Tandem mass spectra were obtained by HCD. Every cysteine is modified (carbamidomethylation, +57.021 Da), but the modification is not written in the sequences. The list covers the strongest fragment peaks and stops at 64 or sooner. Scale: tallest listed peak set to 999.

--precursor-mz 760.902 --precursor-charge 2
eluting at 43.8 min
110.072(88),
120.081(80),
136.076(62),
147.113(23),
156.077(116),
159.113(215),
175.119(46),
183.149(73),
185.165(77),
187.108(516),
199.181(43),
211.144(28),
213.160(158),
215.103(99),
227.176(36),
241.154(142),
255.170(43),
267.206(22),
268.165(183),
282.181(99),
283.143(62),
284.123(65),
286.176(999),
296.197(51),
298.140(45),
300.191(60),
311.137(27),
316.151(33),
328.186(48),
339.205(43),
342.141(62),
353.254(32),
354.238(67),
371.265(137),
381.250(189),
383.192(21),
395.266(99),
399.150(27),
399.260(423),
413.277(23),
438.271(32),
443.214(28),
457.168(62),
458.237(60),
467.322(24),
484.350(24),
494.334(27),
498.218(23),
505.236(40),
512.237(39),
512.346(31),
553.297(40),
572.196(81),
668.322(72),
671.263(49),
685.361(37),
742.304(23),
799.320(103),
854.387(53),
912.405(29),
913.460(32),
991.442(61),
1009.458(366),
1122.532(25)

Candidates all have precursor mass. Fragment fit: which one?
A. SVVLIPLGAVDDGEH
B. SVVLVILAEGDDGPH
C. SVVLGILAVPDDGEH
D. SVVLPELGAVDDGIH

Best fit: A

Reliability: near certain
Labelled peaks: 110.072: imm H, 156.077: y1, 159.113: a2, 183.149: internal-IP-CO, 185.165: internal-VL-CO, 187.108: b2, 199.181: internal-LI-CO, 211.144: internal-IP, 213.160: internal-VL, 215.103: internal-VD, 227.176: internal-LI, 268.165: b3-H2O, 286.176: b3, 339.205: internal-PLGA, 342.141: y3, 371.265: a4, 381.250: b4-H2O, 399.260: b4, 438.271: internal-PLGAV, 457.168: y4, 484.350: a5, 494.334: b5-H2O, 505.236: y10++, 512.346: b5, 553.297: internal-PLGAVD, 572.196: y5, 671.263: y6, 742.304: y7, 799.320: y8, 912.405: y9, 991.442: y10-H2O, 1009.458: y10, 1122.532: y11